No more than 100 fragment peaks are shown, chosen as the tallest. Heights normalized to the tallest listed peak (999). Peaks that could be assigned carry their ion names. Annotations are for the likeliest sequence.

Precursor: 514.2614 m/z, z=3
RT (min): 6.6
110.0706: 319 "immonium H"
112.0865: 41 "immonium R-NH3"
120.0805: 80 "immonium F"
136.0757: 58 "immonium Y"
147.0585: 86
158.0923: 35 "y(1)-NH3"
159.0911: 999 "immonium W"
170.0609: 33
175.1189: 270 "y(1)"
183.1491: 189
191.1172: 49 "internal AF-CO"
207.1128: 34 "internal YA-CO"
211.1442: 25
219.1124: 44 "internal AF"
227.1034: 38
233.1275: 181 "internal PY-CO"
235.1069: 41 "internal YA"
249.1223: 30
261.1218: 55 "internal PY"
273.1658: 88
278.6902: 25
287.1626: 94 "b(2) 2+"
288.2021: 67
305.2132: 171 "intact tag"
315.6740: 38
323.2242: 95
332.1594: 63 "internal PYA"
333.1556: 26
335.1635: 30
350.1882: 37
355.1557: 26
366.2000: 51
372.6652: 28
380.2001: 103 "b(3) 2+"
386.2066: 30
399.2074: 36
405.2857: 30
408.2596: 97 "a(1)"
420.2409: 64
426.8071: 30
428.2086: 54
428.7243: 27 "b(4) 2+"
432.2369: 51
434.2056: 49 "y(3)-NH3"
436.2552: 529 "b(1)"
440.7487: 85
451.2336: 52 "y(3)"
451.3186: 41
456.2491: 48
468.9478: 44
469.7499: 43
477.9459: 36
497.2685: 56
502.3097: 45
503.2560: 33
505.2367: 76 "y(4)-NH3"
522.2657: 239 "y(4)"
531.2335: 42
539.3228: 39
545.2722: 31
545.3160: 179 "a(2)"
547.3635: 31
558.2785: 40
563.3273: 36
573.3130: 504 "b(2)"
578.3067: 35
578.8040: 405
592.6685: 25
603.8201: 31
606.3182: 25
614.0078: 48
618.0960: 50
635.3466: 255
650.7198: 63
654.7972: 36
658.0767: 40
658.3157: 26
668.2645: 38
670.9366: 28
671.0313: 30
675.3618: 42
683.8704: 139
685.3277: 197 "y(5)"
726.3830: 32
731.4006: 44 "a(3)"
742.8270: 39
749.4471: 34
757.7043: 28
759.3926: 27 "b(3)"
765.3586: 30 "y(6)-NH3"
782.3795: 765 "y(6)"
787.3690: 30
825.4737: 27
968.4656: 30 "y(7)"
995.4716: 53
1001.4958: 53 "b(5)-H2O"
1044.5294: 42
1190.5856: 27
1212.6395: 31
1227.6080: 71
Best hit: [TMTpro]-MHWPYAFER (very strong, 99%)
Modified residues: a TMTpro tag on the N-terminus | Molecular formula: C67[13C]7H102N16[15N]2O16S | Backbone bonds with an ion: 7 of 8 | Protein match: Aldo-keto reductase family 1 member A1 (AKR1A1, P14550) | Neutral mass: 1539.762 Da | Order not shown by the fragments: F7-E8

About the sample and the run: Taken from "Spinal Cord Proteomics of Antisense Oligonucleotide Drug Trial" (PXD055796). The material is from Homo sapiens. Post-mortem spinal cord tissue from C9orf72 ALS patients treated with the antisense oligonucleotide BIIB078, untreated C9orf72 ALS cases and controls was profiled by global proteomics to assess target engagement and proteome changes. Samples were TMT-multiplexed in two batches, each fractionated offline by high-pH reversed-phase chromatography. Recorded for this sample: run type: fraction series; material: spinal cord tissue; extract: high-pH reversed-phase peptide fraction; fraction: 06. The digesting enzyme was trypsin. Measured on Orbitrap Astral (HCD).